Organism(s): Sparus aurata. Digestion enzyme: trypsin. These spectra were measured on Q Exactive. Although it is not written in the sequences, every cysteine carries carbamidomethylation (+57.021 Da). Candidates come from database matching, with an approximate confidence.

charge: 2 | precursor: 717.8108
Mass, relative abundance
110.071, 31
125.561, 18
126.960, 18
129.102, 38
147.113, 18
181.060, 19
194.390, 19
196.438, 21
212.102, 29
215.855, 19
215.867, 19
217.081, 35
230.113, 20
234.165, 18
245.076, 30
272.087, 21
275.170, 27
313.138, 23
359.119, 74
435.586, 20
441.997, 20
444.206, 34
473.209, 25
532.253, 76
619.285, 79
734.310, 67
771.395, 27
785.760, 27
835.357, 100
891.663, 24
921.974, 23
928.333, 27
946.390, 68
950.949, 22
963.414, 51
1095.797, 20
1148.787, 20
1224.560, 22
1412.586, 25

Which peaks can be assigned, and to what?
y1 (147.113) | y3 (275.170) | y5 (532.253) | y6 (619.285) | y7 (734.310) | y8 (835.357) | y9 (963.414) | b2 (245.076) | b4 (359.119) | y1-H2O (129.102) | y9-NH3 (946.390) | y9-H2O 2+ (473.209) | a2 (217.081) | int. QT-H2O (212.102) | int. QT (230.113)

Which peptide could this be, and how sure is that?
DEGGLQTDSPCGAK, probability 99%

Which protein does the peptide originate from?
Ring finger protein 31 (RNF31, A0A671YEL0), residues 1019 to 1032.